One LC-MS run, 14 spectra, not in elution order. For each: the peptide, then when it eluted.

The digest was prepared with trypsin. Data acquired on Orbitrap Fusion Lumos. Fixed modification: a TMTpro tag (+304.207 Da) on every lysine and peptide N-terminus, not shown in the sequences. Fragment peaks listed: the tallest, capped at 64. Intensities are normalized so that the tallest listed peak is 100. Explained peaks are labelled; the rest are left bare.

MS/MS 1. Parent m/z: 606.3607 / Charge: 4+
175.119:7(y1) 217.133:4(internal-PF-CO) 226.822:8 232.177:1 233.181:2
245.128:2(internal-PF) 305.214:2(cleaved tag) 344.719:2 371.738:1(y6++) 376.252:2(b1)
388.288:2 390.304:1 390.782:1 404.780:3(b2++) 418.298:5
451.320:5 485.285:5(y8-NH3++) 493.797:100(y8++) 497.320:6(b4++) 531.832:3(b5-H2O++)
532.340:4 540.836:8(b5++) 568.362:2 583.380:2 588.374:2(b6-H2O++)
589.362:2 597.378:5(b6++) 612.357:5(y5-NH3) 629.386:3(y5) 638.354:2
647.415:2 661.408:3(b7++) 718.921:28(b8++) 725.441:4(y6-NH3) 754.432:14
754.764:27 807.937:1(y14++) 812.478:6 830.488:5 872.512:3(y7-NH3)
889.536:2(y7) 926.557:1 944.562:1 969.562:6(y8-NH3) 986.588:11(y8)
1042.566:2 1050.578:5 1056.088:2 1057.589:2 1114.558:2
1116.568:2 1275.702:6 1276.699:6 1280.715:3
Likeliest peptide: AKGQSLQDPFLNALRR, probability 99%
Eluted at 68.7 min

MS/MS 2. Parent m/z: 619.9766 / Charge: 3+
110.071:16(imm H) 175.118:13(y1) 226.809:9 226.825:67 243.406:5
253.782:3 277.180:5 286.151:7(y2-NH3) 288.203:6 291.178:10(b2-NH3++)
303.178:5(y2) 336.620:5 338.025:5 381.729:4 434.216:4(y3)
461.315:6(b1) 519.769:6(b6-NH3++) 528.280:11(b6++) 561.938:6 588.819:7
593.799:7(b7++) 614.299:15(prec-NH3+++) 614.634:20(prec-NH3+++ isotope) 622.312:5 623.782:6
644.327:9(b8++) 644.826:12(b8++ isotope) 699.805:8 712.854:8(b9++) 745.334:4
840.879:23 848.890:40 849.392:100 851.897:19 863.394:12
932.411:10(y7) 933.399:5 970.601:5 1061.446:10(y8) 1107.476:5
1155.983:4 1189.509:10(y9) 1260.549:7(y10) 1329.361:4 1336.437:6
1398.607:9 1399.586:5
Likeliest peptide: RHAQEEMTHMQR, probability 99%
Eluted at 25.5 min

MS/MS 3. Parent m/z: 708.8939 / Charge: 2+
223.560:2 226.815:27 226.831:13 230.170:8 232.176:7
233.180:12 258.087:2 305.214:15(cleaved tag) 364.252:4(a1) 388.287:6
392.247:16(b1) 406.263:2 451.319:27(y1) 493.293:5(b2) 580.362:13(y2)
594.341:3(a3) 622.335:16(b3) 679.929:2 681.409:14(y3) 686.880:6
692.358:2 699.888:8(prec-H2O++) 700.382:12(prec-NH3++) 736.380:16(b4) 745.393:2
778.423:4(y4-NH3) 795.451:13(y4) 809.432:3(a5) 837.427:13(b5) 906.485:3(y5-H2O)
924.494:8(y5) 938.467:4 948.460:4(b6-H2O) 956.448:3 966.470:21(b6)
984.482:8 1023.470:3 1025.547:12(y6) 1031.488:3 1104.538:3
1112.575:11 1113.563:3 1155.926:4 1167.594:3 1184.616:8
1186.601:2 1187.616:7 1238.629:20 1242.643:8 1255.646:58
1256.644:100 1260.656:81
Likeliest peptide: STENTEK, probability 99%
Eluted at 30.7 min

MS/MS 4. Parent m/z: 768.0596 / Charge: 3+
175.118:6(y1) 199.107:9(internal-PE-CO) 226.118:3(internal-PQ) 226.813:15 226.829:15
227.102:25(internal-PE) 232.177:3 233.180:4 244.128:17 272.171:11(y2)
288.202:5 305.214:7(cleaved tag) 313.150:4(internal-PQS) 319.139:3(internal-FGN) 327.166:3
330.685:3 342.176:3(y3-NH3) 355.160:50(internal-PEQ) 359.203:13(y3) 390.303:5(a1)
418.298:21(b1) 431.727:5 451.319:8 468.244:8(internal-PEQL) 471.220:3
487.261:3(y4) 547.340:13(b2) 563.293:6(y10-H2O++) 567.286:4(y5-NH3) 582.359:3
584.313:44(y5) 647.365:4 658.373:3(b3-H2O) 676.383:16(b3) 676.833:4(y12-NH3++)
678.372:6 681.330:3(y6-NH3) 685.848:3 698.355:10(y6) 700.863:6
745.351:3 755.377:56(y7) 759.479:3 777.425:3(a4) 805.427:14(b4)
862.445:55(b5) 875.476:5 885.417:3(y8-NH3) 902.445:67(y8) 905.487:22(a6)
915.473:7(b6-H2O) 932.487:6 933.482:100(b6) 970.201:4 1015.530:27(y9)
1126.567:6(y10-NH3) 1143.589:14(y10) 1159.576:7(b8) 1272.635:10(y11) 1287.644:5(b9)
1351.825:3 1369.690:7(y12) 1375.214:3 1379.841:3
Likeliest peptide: IEEEGAPEQLFGNPQSPR, probability 99%
Eluted at 69.0 min

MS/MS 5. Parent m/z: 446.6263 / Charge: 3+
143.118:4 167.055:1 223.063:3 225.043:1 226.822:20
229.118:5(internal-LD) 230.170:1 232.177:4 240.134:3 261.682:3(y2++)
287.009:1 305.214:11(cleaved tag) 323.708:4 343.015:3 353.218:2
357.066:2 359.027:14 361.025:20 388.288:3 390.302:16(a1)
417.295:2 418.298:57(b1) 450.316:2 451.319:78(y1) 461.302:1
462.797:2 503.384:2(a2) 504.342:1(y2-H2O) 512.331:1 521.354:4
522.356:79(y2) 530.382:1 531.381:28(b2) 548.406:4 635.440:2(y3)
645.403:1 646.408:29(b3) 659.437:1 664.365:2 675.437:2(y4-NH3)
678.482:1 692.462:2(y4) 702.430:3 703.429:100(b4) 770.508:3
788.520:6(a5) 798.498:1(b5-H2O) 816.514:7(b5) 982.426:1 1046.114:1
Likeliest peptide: LLDGLAK, probability 99%
Eluted at 76.0 min

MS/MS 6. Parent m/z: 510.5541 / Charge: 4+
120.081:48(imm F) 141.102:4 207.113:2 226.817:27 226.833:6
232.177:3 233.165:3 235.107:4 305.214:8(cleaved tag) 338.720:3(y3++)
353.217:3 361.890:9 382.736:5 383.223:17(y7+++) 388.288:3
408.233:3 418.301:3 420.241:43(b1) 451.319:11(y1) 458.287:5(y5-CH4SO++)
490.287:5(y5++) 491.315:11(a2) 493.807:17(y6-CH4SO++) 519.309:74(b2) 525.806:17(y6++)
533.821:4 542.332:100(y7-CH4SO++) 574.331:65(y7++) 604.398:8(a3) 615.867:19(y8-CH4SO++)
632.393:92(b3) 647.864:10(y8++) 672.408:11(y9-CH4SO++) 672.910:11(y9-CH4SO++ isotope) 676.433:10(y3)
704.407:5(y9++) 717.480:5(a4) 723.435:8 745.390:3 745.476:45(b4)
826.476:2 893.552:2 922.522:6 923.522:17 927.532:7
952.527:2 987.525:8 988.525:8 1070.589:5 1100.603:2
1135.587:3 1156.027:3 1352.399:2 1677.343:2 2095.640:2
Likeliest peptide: DVILFPAM(ox)RPQK, probability 99%
Eluted at 69.1 min

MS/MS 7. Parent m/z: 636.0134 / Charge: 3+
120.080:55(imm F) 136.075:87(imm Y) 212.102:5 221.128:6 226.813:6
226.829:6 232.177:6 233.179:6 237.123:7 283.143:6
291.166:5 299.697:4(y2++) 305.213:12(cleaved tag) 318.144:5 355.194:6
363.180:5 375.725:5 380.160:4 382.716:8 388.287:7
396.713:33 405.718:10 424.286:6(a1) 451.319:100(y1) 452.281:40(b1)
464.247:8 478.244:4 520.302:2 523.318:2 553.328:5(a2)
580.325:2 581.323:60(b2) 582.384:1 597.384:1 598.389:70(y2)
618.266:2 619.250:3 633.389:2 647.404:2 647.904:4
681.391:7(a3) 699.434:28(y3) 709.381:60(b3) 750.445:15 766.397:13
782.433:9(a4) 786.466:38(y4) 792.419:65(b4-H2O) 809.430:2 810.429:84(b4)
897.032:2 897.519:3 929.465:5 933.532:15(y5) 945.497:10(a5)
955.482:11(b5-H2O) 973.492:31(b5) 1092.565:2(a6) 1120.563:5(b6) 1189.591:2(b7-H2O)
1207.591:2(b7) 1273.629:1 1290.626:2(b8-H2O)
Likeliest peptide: FEQTYFSTFK, probability 99%
Eluted at 81.2 min

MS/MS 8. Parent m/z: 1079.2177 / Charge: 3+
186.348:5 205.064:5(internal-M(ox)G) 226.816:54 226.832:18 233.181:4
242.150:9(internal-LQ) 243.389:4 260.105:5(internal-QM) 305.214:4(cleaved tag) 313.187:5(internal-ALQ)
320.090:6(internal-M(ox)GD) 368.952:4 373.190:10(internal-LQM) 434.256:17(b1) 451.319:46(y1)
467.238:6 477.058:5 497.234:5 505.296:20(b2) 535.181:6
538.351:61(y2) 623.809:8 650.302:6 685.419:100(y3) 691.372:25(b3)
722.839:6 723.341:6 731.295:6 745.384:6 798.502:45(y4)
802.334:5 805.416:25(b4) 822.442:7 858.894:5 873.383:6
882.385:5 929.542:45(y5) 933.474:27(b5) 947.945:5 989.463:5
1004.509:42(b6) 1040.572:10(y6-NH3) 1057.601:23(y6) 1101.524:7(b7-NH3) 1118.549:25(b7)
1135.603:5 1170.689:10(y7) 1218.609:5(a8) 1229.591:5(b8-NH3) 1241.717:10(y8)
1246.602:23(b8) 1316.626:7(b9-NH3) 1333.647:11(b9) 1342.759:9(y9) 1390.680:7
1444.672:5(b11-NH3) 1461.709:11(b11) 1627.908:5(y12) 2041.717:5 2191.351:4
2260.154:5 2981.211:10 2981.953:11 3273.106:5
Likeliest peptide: EAWNQANQSGAM(ox)GDLTALQMIFSK, probability 99%
Eluted at 90.7 min

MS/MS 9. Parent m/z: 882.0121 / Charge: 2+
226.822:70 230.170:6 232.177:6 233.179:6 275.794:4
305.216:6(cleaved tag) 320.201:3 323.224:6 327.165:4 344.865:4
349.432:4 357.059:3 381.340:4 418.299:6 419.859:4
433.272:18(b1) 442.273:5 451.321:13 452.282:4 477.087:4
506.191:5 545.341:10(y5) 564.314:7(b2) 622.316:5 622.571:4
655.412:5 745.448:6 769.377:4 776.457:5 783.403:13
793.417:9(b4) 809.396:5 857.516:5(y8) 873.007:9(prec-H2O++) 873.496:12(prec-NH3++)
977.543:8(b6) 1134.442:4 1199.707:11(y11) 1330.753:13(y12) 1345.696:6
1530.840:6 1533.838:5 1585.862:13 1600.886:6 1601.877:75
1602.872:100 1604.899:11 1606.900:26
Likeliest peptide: QMTQLAQLGLLSR, probability 99%
Eluted at 81.9 min

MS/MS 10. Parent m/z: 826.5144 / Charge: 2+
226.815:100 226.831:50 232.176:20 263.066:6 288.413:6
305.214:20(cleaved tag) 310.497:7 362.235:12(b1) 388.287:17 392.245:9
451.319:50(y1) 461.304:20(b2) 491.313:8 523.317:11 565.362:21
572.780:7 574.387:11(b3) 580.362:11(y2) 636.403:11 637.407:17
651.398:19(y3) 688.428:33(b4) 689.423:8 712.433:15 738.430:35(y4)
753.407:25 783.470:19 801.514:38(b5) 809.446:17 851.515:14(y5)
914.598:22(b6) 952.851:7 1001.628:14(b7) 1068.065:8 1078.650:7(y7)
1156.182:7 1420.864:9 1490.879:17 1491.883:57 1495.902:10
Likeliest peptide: GVINILSAEK, probability 99%
Eluted at 79.8 min

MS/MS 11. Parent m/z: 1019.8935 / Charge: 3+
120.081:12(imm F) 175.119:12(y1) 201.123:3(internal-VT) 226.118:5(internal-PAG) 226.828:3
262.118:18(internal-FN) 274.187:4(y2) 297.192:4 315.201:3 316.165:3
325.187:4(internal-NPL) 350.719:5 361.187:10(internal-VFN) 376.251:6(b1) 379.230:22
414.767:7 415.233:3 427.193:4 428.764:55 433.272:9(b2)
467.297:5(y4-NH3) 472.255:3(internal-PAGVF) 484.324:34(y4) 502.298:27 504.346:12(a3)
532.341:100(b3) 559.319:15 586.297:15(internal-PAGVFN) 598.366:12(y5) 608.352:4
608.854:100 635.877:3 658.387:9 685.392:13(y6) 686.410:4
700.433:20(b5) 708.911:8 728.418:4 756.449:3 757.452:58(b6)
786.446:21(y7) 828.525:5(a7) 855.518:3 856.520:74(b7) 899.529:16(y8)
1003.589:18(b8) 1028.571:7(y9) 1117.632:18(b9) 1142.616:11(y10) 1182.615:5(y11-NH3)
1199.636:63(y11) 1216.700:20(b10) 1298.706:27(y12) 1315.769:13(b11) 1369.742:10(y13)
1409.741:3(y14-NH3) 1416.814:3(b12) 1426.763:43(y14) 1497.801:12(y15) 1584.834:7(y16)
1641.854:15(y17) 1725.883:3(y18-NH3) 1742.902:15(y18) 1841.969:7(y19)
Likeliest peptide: AGVPAGVFNVVTGSAGAVGNELTSNPLVR, probability 99%
Eluted at 90.1 min

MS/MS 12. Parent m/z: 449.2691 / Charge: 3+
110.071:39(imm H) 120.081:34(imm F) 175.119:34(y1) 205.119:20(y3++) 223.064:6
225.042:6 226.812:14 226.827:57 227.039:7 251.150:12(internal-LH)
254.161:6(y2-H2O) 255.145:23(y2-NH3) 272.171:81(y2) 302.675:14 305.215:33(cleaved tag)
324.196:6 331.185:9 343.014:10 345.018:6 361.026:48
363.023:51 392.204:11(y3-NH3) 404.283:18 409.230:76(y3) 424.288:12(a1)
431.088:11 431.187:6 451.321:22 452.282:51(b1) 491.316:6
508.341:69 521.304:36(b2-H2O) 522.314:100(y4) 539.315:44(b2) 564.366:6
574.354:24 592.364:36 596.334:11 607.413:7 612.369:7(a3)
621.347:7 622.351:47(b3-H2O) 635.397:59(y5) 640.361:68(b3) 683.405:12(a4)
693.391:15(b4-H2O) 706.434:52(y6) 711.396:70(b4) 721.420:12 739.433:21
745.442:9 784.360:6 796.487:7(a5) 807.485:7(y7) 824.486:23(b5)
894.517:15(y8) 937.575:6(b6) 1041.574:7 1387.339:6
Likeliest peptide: FSTALLHPR, probability 99%
Eluted at 62.6 min

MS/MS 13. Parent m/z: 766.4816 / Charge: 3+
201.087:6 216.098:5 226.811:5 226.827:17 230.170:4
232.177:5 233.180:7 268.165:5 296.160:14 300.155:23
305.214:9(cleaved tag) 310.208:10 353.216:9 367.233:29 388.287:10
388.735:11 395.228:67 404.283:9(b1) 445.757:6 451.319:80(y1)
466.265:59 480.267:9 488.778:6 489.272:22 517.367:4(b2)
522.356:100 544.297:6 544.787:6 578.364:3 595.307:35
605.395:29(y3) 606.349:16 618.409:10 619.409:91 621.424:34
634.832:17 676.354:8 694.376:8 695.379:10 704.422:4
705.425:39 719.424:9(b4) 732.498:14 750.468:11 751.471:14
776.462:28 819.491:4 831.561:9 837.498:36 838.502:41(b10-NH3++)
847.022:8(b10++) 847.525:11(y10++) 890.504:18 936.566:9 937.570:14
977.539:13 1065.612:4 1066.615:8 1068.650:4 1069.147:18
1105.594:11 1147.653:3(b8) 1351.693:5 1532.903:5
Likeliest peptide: VLSDVSLELKPGK, probability 99%
Another precursor seems to contribute: GPFVANSQYTVVIPAK (3+, m/z 767.12): y2 522.356, y3 619.409, b4 705.425, y4 732.498, b5 776.462, y5 831.561, b6 890.504, b7 977.539, b8 1105.594
Eluted at 79.4 min

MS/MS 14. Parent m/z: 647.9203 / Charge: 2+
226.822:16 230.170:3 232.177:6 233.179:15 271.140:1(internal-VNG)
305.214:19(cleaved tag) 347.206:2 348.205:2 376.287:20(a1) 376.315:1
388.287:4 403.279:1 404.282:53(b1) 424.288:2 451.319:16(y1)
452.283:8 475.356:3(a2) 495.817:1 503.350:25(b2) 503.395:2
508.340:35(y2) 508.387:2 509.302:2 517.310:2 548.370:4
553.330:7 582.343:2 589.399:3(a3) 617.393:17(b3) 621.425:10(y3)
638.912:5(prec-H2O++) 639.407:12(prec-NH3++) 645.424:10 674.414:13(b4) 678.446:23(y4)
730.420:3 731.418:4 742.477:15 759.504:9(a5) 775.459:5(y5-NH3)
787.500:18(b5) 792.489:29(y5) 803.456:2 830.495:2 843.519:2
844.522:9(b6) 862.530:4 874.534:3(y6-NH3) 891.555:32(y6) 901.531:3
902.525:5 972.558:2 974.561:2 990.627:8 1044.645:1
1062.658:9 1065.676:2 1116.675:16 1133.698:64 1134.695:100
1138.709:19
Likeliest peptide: VVNGLGK, probability 99%
Eluted at 56.2 min